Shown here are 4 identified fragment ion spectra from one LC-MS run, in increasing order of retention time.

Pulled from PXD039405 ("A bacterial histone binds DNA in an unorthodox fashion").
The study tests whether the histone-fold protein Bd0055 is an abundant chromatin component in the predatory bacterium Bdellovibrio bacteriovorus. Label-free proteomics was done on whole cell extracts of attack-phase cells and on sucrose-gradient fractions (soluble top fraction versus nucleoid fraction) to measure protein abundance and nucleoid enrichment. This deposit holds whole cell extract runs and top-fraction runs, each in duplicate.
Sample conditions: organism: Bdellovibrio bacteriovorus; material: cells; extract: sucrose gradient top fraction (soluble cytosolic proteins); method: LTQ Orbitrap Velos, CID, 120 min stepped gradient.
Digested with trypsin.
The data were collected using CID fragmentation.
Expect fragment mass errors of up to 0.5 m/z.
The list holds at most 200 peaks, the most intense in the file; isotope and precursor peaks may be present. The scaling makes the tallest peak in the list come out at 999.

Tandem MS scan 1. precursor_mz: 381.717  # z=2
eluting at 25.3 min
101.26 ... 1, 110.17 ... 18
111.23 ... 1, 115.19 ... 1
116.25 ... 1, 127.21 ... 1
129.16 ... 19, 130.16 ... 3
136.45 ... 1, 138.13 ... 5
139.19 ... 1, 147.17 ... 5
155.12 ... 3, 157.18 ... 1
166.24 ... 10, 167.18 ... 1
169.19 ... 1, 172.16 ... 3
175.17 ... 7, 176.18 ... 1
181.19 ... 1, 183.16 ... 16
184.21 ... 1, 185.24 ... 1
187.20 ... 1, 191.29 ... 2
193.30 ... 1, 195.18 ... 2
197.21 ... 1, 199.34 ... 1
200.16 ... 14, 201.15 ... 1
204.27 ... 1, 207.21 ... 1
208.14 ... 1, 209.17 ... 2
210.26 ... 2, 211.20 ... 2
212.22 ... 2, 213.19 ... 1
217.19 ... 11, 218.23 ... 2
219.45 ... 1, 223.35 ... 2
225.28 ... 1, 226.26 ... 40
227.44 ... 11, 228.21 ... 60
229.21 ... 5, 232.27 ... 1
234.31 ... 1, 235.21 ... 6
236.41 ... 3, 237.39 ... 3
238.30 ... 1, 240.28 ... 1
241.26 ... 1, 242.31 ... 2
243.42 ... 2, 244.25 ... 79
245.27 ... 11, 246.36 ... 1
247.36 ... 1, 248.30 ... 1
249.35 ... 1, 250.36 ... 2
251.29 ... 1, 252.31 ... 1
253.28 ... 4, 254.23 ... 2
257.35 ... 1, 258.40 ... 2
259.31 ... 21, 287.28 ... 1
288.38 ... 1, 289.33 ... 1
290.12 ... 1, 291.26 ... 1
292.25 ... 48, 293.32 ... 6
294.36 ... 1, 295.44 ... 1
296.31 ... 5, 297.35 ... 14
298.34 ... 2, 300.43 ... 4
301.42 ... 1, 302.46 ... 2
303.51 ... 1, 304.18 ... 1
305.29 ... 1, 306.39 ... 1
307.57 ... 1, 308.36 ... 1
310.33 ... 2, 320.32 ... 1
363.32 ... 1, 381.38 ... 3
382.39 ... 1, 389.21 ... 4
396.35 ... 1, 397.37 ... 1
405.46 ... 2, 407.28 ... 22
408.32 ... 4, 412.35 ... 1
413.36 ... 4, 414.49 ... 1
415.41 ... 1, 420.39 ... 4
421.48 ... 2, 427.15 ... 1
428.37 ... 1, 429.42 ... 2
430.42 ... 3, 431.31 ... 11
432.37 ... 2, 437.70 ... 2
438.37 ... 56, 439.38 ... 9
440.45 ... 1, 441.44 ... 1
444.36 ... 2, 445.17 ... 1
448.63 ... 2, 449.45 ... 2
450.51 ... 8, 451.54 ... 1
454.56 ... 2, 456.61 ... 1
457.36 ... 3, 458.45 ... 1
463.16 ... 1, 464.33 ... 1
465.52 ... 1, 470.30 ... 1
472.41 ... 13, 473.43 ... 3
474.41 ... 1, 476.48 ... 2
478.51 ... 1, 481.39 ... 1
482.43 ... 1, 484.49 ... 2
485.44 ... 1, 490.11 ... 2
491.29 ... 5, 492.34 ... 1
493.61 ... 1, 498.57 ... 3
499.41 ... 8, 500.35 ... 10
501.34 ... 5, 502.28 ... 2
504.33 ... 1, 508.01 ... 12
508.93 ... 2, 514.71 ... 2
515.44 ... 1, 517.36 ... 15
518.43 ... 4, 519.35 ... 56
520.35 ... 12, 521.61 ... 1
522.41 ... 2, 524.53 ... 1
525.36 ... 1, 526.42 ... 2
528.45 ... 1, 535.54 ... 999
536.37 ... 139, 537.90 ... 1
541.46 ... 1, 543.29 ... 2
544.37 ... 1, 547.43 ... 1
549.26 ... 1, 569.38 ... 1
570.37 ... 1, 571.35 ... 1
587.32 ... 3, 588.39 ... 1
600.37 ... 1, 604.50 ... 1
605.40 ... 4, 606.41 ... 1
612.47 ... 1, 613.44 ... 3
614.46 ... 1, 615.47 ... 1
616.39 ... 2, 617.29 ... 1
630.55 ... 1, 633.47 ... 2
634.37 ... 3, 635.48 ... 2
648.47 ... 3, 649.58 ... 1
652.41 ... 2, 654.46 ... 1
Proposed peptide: GGLPGHPK [highly likely]
Chemical formula: C34H55N11O9
Matched intensity: 71%
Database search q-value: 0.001
Species: Bdellovibrio bacteriovorus
Observed mass: 761.419 Da
Peak assignments: y2 (244.25), y4 (438.37), y5 (535.54), b3 (228.21), b6 (519.35), y2-H2O (226.26), y4 isotope (439.38), b6 isotope (520.35), y5 isotope (536.37)

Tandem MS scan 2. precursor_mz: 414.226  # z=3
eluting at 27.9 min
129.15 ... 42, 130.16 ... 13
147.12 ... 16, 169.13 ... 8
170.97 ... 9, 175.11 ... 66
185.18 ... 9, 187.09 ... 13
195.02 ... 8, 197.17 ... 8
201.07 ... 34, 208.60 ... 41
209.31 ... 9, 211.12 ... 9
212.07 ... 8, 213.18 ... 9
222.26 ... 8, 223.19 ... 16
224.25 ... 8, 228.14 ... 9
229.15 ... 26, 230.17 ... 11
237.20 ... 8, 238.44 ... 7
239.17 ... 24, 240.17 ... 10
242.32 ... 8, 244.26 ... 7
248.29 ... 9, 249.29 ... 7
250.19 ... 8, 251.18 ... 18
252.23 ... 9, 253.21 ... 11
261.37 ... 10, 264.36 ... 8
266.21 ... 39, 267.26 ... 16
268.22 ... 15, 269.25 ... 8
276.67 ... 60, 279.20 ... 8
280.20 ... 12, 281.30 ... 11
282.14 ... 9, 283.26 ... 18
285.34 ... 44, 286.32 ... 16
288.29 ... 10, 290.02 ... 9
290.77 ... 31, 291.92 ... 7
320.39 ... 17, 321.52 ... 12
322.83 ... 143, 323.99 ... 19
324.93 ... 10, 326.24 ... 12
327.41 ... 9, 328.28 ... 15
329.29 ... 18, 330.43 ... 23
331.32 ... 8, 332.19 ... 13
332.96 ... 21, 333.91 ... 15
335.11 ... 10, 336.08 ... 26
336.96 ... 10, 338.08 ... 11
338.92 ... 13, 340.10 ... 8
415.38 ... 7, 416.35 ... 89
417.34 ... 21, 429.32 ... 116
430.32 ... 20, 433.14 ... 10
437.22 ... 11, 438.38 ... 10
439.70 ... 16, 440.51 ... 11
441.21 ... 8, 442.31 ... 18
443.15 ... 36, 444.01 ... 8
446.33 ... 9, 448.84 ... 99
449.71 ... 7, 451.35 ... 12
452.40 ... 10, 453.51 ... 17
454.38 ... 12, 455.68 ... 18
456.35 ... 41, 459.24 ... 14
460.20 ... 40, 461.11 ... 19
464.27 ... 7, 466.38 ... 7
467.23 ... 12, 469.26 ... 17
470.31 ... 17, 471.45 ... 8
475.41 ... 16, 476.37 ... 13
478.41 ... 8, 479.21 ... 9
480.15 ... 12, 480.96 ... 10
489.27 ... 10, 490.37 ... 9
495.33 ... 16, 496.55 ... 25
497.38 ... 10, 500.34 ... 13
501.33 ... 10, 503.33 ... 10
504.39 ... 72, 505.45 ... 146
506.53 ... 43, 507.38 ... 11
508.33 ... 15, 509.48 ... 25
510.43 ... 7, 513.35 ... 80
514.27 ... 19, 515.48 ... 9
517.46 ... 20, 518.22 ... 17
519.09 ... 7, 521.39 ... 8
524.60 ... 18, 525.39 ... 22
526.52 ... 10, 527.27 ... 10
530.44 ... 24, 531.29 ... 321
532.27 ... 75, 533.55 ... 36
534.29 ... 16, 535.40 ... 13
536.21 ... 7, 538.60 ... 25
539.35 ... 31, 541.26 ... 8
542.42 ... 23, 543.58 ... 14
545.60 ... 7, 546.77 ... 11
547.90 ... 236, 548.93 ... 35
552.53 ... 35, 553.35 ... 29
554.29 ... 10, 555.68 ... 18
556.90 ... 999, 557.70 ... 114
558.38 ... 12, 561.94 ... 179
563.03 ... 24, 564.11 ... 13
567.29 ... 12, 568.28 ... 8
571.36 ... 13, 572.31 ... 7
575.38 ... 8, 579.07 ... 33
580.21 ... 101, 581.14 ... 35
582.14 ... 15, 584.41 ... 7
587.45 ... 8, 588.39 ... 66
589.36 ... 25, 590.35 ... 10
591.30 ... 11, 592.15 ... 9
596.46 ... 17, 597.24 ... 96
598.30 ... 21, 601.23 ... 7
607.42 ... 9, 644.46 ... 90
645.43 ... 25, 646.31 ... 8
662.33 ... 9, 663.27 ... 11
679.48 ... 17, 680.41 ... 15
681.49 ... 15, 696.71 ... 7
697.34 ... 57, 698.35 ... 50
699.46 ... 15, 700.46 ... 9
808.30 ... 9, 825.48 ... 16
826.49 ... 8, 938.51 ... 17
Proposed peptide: KSEDHIDLKR [almost certain]
Chemical formula: C52H89N17O18
Matched intensity: 44%
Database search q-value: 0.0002
Species: Bdellovibrio bacteriovorus
Observed mass: 1239.656 Da
Peak assignments: y1 (175.11), y3 (416.35), y3++ (208.60), y4 (531.29), y4++ (266.21), y5 (644.46), y5++ (322.83), y7++ (448.84), y9++ (556.90), b4 (460.20), b5 (597.24), y9-H2O++ (547.90), b4-NH3 (443.15), b5-NH3 (580.21), y3 isotope (417.34), b4-NH3 isotope (444.01), y4 isotope (532.27), b5-NH3 isotope (581.14), b5 isotope (598.30), y5 isotope (645.43)

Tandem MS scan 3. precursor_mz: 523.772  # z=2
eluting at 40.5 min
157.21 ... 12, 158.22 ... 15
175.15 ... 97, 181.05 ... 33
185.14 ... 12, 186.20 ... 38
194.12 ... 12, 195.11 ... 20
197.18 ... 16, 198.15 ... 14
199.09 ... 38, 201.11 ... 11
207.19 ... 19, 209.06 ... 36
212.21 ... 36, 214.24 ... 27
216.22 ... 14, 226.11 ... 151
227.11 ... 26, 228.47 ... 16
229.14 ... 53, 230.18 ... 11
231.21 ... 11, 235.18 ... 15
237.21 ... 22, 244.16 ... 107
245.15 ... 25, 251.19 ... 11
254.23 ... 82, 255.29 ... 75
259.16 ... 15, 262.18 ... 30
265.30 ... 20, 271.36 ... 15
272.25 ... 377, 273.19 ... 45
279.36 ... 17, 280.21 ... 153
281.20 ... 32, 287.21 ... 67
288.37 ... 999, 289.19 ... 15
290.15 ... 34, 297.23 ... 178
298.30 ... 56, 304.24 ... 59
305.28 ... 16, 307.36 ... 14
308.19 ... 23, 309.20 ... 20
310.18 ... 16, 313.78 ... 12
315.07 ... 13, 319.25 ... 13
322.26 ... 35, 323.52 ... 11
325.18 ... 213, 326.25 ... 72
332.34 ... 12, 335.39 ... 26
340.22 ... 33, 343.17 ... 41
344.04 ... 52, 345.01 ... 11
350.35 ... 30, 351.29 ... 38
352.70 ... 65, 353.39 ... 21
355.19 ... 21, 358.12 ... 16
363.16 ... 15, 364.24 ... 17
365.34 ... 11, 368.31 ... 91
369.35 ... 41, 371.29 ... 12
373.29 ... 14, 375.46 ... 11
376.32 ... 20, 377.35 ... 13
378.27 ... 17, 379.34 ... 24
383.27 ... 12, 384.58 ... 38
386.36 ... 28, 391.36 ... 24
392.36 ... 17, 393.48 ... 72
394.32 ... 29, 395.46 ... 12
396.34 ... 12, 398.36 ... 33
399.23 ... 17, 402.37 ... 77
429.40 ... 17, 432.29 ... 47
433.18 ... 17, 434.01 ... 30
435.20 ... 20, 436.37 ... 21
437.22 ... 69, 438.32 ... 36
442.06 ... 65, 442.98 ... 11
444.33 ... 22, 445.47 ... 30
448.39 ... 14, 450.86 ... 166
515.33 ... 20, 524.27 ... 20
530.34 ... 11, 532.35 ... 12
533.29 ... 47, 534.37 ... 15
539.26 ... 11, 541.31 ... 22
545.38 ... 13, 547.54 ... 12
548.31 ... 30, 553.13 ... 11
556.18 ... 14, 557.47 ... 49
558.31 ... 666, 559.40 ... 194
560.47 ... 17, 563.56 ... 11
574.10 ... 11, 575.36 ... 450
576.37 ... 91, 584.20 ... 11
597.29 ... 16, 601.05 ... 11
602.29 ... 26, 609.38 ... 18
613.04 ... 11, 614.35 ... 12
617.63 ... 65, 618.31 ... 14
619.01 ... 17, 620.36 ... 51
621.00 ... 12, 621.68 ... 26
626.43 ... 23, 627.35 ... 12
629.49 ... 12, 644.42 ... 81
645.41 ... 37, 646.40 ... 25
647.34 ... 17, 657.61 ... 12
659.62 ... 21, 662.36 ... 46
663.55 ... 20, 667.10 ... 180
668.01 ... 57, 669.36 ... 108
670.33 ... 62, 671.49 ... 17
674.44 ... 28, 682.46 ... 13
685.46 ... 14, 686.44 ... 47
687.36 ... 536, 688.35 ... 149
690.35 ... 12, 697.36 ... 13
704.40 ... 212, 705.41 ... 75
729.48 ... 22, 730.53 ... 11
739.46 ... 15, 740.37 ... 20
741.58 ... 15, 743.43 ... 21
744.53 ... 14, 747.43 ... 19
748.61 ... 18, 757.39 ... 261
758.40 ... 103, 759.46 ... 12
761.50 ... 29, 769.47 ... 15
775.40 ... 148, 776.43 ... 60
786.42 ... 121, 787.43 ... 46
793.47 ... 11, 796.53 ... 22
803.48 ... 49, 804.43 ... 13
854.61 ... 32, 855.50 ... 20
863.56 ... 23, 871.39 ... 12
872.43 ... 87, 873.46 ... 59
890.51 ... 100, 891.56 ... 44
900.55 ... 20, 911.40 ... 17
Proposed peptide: ENVEFRPR [highly likely]
Chemical formula: C45H71N15O14
Matched intensity: 51%
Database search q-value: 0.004
Species: Bdellovibrio bacteriovorus
Observed mass: 1045.529 Da
Peak assignments: y1 (175.15), y2 (272.25), y4 (575.36), y4++ (288.37), y5 (704.40), y6 (803.48), b2 (244.16), b3 (343.17), b6 (775.40), b7 (872.43), y2-H2O (254.23), y4-NH3 (558.31), y5-H2O (686.44), y5-NH3 (687.36), y6-NH3 (786.42), b2-H2O (226.11), b3-H2O (325.18), b5-NH3 (602.29), b6-H2O (757.39), y4-NH3 isotope (559.40), y4 isotope (576.37), y5-NH3 isotope (688.35), y5 isotope (705.41), b6 isotope (776.43), y6-NH3 isotope (787.43), y6 isotope (804.43), b7 isotope (873.46)

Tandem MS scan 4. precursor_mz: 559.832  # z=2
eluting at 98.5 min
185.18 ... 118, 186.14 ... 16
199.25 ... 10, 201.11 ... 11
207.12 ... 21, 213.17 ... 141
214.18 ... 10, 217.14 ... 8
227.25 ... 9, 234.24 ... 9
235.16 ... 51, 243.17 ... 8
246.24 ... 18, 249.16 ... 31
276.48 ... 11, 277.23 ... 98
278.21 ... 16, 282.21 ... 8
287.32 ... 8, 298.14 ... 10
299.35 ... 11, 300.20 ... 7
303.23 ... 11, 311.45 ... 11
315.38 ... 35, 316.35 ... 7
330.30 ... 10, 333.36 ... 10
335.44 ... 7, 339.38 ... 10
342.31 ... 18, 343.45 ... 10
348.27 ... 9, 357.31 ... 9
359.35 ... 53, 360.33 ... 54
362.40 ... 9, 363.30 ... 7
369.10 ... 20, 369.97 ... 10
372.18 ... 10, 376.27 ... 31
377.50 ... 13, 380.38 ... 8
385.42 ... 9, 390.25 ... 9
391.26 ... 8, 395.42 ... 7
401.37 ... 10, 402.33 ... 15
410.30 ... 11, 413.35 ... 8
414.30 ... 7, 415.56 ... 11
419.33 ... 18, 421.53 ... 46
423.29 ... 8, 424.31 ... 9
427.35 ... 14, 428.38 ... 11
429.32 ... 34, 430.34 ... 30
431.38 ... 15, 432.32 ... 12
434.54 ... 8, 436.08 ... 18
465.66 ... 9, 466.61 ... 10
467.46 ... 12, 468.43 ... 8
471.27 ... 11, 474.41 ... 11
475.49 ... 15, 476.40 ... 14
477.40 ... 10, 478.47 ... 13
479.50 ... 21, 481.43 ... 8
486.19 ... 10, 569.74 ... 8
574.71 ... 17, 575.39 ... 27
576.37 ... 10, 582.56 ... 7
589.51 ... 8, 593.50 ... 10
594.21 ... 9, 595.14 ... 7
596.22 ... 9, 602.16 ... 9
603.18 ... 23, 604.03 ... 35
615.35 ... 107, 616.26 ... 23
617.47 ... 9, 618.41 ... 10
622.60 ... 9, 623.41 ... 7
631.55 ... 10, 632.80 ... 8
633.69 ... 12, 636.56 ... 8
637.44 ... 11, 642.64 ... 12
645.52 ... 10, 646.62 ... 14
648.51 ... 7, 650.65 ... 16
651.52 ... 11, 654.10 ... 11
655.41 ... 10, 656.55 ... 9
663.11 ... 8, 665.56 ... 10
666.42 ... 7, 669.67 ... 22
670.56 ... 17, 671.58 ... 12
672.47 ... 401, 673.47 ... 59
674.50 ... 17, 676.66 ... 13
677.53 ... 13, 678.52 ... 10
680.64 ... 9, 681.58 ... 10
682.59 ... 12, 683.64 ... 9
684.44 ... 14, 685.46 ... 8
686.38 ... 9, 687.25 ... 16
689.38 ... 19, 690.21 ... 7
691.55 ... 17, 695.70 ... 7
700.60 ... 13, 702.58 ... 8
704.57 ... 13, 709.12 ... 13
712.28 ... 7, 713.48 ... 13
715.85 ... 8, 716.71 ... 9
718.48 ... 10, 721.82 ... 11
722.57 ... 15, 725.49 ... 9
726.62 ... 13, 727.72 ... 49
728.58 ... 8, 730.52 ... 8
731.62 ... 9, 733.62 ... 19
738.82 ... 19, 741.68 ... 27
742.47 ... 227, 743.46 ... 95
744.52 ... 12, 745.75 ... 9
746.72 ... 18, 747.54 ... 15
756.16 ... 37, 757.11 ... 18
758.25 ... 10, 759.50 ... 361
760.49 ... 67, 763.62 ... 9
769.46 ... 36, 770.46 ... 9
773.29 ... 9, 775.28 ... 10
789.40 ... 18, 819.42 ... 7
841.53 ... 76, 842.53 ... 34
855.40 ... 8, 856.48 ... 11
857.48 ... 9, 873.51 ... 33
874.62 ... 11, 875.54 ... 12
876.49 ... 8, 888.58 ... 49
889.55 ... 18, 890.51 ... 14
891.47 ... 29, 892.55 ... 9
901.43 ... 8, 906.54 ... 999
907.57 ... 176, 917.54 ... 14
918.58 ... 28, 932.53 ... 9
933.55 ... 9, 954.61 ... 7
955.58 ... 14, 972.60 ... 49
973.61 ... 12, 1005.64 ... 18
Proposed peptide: LVFSGANALVK [almost certain]
Chemical formula: C52H87N13O14
Matched intensity: 54%
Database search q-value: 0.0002
Observed mass: 1117.649 Da
Peak assignments: y3 (359.35), y6 (615.35), y7 (672.47), y8 (759.50), y9 (906.54), b2 (213.17), b3 (360.33), b6 (575.39), b8 (760.49), b9 (873.51), b10 (972.60), y9-H2O (888.58), b4-H2O (429.32), a2 (185.18), b8-H2O or y8-NH3 (742.47), b6 isotope (576.37), y6 isotope (616.26), y7 isotope (673.47), b9 isotope (874.62), y9-H2O isotope (889.55), y9 isotope (907.57), b10 isotope (973.61)